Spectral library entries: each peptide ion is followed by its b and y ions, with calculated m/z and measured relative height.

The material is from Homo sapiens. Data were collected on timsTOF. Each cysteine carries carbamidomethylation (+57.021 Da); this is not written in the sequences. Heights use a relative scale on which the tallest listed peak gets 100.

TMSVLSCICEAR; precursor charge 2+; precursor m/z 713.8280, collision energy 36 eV
233.095 | 44 b2
375.199 | 49 y3
419.196 | 53 b4
532.280 | 36 b5
535.229 | 16 y4
648.313 | 49 y5
808.344 | 72 y6
895.376 | 24 y7
1008.460 | 100 y8
1107.529 | 51 y9
1194.561 | 17 y10

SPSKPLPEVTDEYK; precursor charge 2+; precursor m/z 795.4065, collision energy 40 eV
310.176 | 53 y2
400.219 | 89 b4
439.219 | 64 y3
497.272 | 57 b5
554.246 | 39 y4
610.356 | 99 b6
655.293 | 18 y5
836.451 | 36 b8
935.520 | 39 b9
980.457 | 100 y8
1036.567 | 18 b10
1093.541 | 38 y9
1151.594 | 25 b11
1190.594 | 44 y10

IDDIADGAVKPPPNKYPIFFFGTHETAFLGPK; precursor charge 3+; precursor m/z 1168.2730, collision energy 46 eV
344.145 | 56 b3
528.266 | 36 b5
561.340 | 72 y5
643.293 | 71 b6
771.352 | 65 b8
847.941 | 100 b16^2
986.504 | 81 y17^2
999.526 | 24 y9
1100.573 | 50 y10
1253.152 | 65 y22^2
1304.663 | 8 y12
1366.734 | 18 y24^2
1430.763 | 50 y26^2

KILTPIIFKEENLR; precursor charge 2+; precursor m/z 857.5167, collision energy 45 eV
355.270 | 31 b3
402.246 | 18 y3
456.318 | 100 b4
531.289 | 75 y4
660.331 | 8 y5
666.455 | 19 b6
779.539 | 42 b7
788.426 | 58 y6
935.495 | 72 y7
1048.579 | 18 y8
1161.663 | 28 y9
1258.715 | 44 y10

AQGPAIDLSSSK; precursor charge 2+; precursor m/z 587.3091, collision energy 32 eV
408.209 | 17 y4
521.293 | 40 y5
636.320 | 8 y6
749.404 | 45 y7
820.441 | 66 y8
917.494 | 42 y9
974.515 | 100 y10

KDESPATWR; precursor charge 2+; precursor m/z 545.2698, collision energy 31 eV
244.129 | 42 b2
361.198 | 28 y2
373.172 | 32 b3
460.204 | 23 b4
462.246 | 58 y3
533.283 | 29 y4
628.294 | 18 b6
630.336 | 100 y5
717.368 | 98 y6
729.341 | 59 b7
846.410 | 70 y7
961.437 | 56 y8

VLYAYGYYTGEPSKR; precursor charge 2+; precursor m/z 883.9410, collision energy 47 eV
213.160 | 61 b2
303.214 | 51 y2
376.223 | 78 b3
447.260 | 8 b4
487.299 | 93 y4
610.324 | 91 b5
616.341 | 36 y5
667.345 | 40 b6
673.363 | 76 y6
774.410 | 100 y7
830.408 | 40 b7
937.474 | 71 y8
1100.537 | 100 y9
1151.541 | 18 b10
1157.559 | 91 y10
1280.583 | 22 b11
1320.622 | 9 y11
1391.659 | 9 y12
1554.722 | 33 y13

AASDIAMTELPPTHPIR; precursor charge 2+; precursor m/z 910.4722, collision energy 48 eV
230.114 | 3 b3
288.203 | 4 y2
345.140 | 19 b4
385.256 | 19 y3
458.225 | 23 b5
522.315 | 9 y4
529.262 | 26 b6
623.362 | 6 y5
660.302 | 12 b7
720.415 | 13 y6
761.350 | 4 b8
817.468 | 100 y7
890.392 | 16 b9
930.552 | 21 y8
1003.477 | 12 b10
1059.595 | 11 y9
1100.529 | 1 b11
1160.642 | 16 y10
1291.683 | 5 y11
1362.720 | 8 y12
1435.689 | 2 b14
1475.804 | 2 y13
1590.831 | 1 y14
1677.863 | 1 y15

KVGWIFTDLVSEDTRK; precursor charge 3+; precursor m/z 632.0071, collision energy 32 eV
366.216 | 34 b6^2
368.185 | 72 y6^2
404.262 | 23 y3
417.719 | 69 y7^2
471.271 | 27 b4
474.261 | 46 y8^2
519.289 | 27 y4
582.299 | 44 y10^2
584.355 | 13 b5
648.331 | 32 y5
712.375 | 46 y12^2
731.424 | 41 b6
735.363 | 100 y6
832.472 | 21 b7
833.925 | 26 y14^2
834.432 | 24 y7
883.460 | 23 y15^2
947.499 | 89 b8
947.516 | 32 y8
1060.583 | 24 b9
1062.543 | 16 y9
1163.590 | 45 y10

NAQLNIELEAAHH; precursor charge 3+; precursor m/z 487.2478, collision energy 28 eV
293.136 | 41 y2
314.146 | 86 b3
364.173 | 64 y3
435.210 | 100 y4
460.235 | 51 y8^2
517.257 | 50 y9^2
541.273 | 28 b5
564.253 | 47 y5
654.357 | 41 b6
673.347 | 86 y12^2
677.337 | 49 y6
783.400 | 87 b7
806.379 | 49 y7
919.463 | 33 y8

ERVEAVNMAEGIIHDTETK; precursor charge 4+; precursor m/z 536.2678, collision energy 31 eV
286.151 | 23 b2
478.251 | 42 y4
478.756 | 57 y8^2
514.262 | 50 b4
571.788 | 43 y10^2
585.299 | 100 b5
593.278 | 42 y5
607.307 | 46 y11^2
672.827 | 55 y12^2
684.367 | 35 b6
729.848 | 36 y13^2
730.337 | 62 y6
798.410 | 53 b7
843.421 | 26 y7
929.451 | 29 b8
956.505 | 26 y8
1000.488 | 4 b9
1013.526 | 26 y9
1142.569 | 29 y10
1213.606 | 27 y11

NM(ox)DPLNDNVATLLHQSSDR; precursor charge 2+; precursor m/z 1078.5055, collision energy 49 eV
377.178 | 18 y3
464.210 | 82 y4
587.249 | 43 b5
592.269 | 43 y5
729.327 | 46 y6
955.496 | 22 y8
1056.543 | 100 y9
1127.580 | 28 y10

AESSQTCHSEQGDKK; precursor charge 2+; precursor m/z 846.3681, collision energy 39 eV
390.235 | 60 y3
575.315 | 64 y5
704.357 | 73 y6
791.389 | 76 y7
901.347 | 46 b8
1189.527 | 60 y10
1417.528 | 100 b13